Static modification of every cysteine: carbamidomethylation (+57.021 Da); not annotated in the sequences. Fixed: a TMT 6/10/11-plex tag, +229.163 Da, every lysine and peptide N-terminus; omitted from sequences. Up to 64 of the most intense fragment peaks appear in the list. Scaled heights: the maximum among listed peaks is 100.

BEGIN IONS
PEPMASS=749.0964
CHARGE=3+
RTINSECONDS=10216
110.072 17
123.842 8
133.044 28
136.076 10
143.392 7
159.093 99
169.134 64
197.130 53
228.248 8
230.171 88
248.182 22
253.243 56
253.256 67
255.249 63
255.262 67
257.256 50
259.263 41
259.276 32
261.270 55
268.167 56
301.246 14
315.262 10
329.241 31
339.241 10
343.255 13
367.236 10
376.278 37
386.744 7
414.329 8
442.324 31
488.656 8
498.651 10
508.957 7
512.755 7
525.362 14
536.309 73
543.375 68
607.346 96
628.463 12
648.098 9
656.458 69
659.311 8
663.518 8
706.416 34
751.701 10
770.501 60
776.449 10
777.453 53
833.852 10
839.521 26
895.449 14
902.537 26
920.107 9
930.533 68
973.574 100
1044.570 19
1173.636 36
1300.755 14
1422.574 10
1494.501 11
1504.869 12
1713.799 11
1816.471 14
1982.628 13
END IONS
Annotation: 376.278 -> y1 +K, 536.309 -> y2 +C, 607.346 -> y3 +A, 706.416 -> y4 +V, 777.453 -> y5 +A, 973.574 -> y7 +PV, 329.241 -> b1 +V, 442.324 -> b2 +L, 543.375 -> b3 +T, 656.458 -> b4 +L, 770.501 -> b5 +N, 930.533 -> b6 +C, 1173.636 -> b8 +WG, 525.362 -> b3-18, 301.246 -> a1, 414.329 -> a2, 628.463 -> a4, 902.537 -> a6, 169.134 -> internal VP-28, 197.130 -> internal VP, 268.167 -> internal PVA, 367.236 -> internal VPVA, 133.044 -> Imm-C(cam), 159.093 -> Imm-W, 230.171 -> intact tag
Proposed sequence: VLTLNCWGVPVAVACK
Confidence: 99%
Modifications: only the fixed ones
Elemental formula: C96[13C]8H171N23[15N]2O25S2
Calculated monoisotopic mass: 2244.2528 Da
Explained intensity: 61%
Bond coverage: 13 of 15
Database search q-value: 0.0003
From protein: sphingomyelin phosphodiesterase (MGAL_10B028425, A0A8B6CYY2)
Neutral mass: 2244.267 Da
Order taken from the database: W7-G8, P10-V11

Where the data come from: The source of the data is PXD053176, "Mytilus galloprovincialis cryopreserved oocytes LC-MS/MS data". The sample derives from Mytilus galloprovincialis. Recorded for this sample: material: oocytes; multiplexed conditions: seawater control, DMSO 1.5 M, ethylene glycol 1.5 M, each cryoprotectant with flash freezing or monitored slow freezing; fraction: 8. Digested with trypsin. The spectra were recorded on LTQ Orbitrap Elite.